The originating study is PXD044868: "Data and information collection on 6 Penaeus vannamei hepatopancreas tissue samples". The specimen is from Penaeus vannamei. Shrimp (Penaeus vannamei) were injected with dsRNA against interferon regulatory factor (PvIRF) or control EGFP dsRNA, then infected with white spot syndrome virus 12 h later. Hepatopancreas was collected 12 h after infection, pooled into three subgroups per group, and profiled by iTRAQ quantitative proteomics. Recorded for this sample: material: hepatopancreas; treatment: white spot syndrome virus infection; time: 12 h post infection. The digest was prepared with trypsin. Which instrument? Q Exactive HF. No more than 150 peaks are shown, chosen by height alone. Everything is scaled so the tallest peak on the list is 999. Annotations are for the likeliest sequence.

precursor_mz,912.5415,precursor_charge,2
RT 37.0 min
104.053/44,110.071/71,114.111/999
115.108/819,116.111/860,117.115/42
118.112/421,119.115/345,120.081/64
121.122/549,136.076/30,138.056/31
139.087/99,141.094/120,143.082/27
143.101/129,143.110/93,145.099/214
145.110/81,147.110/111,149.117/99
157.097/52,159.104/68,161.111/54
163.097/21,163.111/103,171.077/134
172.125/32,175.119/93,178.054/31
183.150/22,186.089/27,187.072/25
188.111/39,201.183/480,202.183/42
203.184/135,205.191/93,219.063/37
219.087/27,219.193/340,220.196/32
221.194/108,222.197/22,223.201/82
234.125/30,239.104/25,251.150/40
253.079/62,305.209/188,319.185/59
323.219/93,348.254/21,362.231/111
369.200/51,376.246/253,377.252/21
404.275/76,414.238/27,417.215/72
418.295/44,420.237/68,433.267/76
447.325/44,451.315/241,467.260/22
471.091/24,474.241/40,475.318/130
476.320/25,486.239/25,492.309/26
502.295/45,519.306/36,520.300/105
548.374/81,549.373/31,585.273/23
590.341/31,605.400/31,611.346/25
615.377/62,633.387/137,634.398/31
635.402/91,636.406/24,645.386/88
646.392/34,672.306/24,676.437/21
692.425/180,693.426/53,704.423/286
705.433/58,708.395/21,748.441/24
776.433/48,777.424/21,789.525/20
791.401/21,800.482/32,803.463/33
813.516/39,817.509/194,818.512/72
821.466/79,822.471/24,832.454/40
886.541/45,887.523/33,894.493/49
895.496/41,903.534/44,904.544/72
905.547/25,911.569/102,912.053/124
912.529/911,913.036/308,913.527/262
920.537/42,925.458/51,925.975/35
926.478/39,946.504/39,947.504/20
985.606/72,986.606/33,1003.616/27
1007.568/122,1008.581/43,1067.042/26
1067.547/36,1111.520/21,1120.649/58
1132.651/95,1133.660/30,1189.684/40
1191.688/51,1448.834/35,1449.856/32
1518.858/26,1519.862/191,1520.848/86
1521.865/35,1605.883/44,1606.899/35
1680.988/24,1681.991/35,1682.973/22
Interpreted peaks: reporter at 114.111, reporter at 115.108, reporter at 116.111, reporter at 117.115, reporter at 118.112, reporter at 119.115, reporter at 121.122, a1 at 348.254, b1 at 376.246, b1 M+1 at 377.252, b2 at 433.267, y1 at 451.315, a3 at 492.309, b3-18 at 502.295, b3 at 520.300, b4-18 at 615.377, b4 at 633.387, y3 at 635.402, y3 M+1 at 636.406, y4 at 692.425, y4 M+1 at 693.426, b5 at 704.423, b5 M+1 at 705.433, y5-18 at 803.463, b6 at 817.509, b6 M+1 at 818.512, y5 at 821.466, y5 M+1 at 822.471, b7-18 at 886.541, p-18^2 at 903.534, b7 at 904.544, b7 M+1 at 905.547, y6 at 920.537, b8-18 at 985.606, b8-18 M+1 at 986.606, b8 at 1003.616, y7 at 1007.568, y8 at 1120.649, b9 at 1132.651, b9 M+1 at 1133.660, b10 at 1189.684, y9 at 1191.688, y12 at 1448.834
Proposed peptide: [+304.2054]-AGSLAISVEGPSK[+304.2054]
Match confidence: almost certain, 99%
Modifications: an iTRAQ 8-plex tag on the N-terminus and an iTRAQ 8-plex tag on K13 | Formula: C66[13C]14H138N20[15N]2O25 | Error: +3.9 ppm | Explained intensity: 46% | Backbone bonds with an ion: 11 of 12 | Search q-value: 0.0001 | Organism: Penaeus vannamei | Neutral mass: 1823.068 Da